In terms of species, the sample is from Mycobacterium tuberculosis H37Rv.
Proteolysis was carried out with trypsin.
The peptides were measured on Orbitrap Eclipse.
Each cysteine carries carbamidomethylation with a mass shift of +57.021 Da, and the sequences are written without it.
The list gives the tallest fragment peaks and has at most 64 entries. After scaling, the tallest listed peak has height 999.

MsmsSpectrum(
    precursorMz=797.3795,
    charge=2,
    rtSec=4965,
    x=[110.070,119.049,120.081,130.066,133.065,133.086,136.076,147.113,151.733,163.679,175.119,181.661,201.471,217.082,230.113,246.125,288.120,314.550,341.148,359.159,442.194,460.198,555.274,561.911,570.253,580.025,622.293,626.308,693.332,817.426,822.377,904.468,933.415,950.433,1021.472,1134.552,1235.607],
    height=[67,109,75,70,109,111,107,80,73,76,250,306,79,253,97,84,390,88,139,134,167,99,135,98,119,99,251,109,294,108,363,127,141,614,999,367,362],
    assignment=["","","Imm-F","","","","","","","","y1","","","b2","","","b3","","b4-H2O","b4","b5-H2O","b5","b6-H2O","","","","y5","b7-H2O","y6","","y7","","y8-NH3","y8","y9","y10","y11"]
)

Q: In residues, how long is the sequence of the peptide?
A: 15 amino acid residues.

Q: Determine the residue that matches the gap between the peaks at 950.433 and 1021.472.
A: Measured gap 71.039 versus residue mass 71.037: a match to alanine (A).

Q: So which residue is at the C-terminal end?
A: R, arginine.

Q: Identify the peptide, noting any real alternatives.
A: TDAATLAQEAGNFER, 99%

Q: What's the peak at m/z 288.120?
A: m/z 288.120 is labelled b3, which refers to the first 3 residues (TDA), charge 1+.

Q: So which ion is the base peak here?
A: m/z 1021.472 is assigned as y9, that is, the last 9 residues (AQEAGNFER), charge 1+.